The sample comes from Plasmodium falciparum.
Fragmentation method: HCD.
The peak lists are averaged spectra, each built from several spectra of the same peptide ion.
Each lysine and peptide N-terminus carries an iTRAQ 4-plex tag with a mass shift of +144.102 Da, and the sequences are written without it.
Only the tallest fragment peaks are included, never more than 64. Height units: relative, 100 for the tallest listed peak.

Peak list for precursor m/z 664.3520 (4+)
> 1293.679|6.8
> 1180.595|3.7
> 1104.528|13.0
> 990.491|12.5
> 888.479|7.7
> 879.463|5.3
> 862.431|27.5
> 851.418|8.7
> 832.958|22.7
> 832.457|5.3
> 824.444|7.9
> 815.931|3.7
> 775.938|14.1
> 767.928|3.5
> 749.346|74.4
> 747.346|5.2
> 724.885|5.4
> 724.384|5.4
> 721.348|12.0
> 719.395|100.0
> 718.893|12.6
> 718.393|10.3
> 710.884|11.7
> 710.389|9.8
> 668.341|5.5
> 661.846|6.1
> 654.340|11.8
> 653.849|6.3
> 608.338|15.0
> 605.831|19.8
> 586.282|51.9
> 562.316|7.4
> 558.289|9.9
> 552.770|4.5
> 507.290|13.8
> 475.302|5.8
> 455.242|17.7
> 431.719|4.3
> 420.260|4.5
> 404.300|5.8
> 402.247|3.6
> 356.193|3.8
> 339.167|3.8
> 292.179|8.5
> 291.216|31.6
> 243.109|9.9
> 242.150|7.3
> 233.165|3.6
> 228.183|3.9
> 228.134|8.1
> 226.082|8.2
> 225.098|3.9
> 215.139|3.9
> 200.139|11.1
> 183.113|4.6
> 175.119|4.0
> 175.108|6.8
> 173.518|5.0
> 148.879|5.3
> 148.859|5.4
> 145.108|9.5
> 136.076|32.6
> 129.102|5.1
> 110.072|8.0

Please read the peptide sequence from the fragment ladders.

Given a precursor m/z of 664.3520 and a charge of 4+, the neutral mass equals 2653.379 Da.

The y ladder begins at 19.018 (water plus a proton) and is read from the C-terminus:
y1 291.216: +272.198 = K(+144.10)
y2 420.260: +129.044 = E
y3 507.290: +87.030 = S
y4 608.338: +101.048 = T
y6 851.418: +243.080 = a gap that may be D + Q, or E + N (this step gives no order)
Remainder from the last y ion to MH+: 1802.97 = a stretch that the mass alone does not identify

The b-ion series, read from the N-terminus, with a start of 1.007 (one proton):
b1 292.179: +291.172 = F with the terminal +144.10
b2 455.242: +163.063 = Y
b3 586.282: +131.040 = M
b4 749.346: +163.064 = Y
b5 862.431: +113.085 = L/I
b6 990.491: +128.060 = Q
b7 1104.528: +114.037 = N

The complement of y 851.418 lies 699.45 from b 1104.528: a stretch that the mass alone does not identify

Combined: FYMYLQN[699.45 Da][243.080 Da]TSEK. These steps give only the mass of each gap. Mass does not tell L from I, so L stands for either.

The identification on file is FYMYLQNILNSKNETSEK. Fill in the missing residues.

699.45 Da is ILNSK[iTRAQ4plex], whose residues add up to 699.440.
243.080 Da is NE, whose residues add up to 243.086.
Calculated mass 2653.379 Da; observed 2653.379 Da.

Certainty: 99%
Fragment assignments: 136.076 [Y immonium], 145.108 [whole tag], 200.139 [int. NI-CO], 228.134 [int. NI], 242.150 [int. LQ], 243.109 [int. QN], 291.216 [y1], 292.179 [b1], 356.193 [int. LQN], 402.247 [y2-H2O], 420.260 [y2], 455.242 [b2], 507.290 [y3], 558.289 [a3], 562.316 [y7++], 586.282 [b3], 605.831 [y8++], 608.338 [y4], 653.849 [y9-H2O++], 654.340 [y9-NH3++], 710.389 [y10-H2O++], 710.884 [y10-NH3++], 719.395 [y10++], 721.348 [a4], 749.346 [b4], 775.938 [y11++], 824.444 [y12-NH3++], 832.958 [y12++], 851.418 [y6], 862.431 [b5], 888.479 [y13-NH3++], 990.491 [b6], 1104.528 [b7]